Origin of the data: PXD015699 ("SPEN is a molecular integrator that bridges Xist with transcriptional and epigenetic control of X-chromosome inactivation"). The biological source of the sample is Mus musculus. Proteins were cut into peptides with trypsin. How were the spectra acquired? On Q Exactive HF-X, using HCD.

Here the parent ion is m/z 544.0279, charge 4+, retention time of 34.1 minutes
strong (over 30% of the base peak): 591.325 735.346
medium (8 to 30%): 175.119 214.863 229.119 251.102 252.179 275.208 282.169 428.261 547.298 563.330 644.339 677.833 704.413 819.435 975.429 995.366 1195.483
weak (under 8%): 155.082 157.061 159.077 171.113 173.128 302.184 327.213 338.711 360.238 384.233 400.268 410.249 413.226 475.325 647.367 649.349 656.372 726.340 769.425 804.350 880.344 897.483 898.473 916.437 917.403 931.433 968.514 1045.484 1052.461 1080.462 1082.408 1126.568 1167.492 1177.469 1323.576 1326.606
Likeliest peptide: ARVTYIDYEGRSDGDSIKK
Estimated confidence: good
Other possibilities: none found
Chemical formula: C93H149N27O33; Share of listed intensity explained: 55%; Bonds covered: 8 of 18; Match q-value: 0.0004; Source protein: Cleavage and polyadenylation specificity factor subunit 2 (Cpsf2, O35218); Protein positions: 533-551; Observed mass: 2172.082 Da; Order not fixed by the main ion series: A1-V3, Y8-D13, G14-D15, S16-I17
Ion assignments: 275.208 (y(2)+), 475.325 (y(4)+), 647.367 (y(6)+), 677.833 (y(12)++), 735.346 (y(13)++), 327.213 (b(3)+), 428.261 (b(4)+), 591.325 (b(5)+), 704.413 (b(6)+), 819.435 (b(7)+), 726.340 (y(13)-H2O++), 410.249 (b(4)-H2O+), 400.268 (a(4)+), 563.330 (a(5)+), 229.119 (int ID)